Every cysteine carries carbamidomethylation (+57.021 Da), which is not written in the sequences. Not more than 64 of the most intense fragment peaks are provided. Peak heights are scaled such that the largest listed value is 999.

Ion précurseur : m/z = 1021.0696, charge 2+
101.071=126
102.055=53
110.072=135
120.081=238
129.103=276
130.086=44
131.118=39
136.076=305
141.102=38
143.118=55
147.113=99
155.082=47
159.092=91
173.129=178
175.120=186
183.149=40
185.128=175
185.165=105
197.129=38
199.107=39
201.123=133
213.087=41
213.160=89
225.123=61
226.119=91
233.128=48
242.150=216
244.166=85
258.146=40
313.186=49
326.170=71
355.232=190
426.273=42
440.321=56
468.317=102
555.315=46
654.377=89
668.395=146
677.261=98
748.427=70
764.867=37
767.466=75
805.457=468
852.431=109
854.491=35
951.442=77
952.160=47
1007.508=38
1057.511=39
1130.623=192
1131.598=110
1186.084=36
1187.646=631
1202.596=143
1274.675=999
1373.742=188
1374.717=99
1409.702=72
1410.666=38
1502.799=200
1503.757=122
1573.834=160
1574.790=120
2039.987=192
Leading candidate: ALLGLAEVSGPEVGPGPGAALR[+10.0083]
How sure: strong, 90%
Modified residues: a heavy SILAC label on R22 | Formula: C84[13C]6H151N21[15N]4O28 | Intensity explained: 51% | Order taken from the database: A1-L2, L3-G4, P11-V13, P15-R22
Ions assigned:
101.071=126 [?]
102.055=53 [Imm-E]
110.072=135 [?]
120.081=238 [?]
129.103=276 [?]
130.086=44 [?]
131.118=39 [?]
136.076=305 [?]
141.102=38 [?]
143.118=55 [?]
147.113=99 [?]
155.082=47 [internal-GP]
159.092=91 [?]
173.129=178 [?]
175.120=186 [?]
183.149=40 [?]
185.128=175 [b2]
185.165=105 [?]
197.129=38 [?]
199.107=39 [?]
201.123=133 [?]
213.087=41 [?]
213.160=89 [?]
225.123=61 [?]
226.119=91 [internal-PGA]
233.128=48 [?]
242.150=216 [internal-GLA]
244.166=85 [?]
258.146=40 [?]
313.186=49 [internal-GAAL]
326.170=71 [internal-PEV]
355.232=190 [b4]
426.273=42 [?]
440.321=56 [a5]
468.317=102 [b5]
555.315=46 [?]
654.377=89 [?]
668.395=146 [b7]
677.261=98 [?]
748.427=70 [y8]
764.867=37 [?]
767.466=75 [b8]
805.457=468 [y9]
852.431=109 [?]
854.491=35 [b9]
951.442=77 [?]
952.160=47 [?]
1007.508=38 [?]
1057.511=39 [?]
1130.623=192 [y12]
1131.598=110 [?]
1186.084=36 [?]
1187.646=631 [y13]
1202.596=143 [?]
1274.675=999 [y14]
1373.742=188 [y15]
1374.717=99 [?]
1409.702=72 [?]
1410.666=38 [?]
1502.799=200 [y16]
1503.757=122 [?]
1573.834=160 [y17]
1574.790=120 [?]
2039.987=192 [?]

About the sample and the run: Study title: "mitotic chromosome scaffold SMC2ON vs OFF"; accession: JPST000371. Derived from Gallus gallus. The proteins had been digested by trypsin. Note that the instrument was LTQ Orbitrap Velos.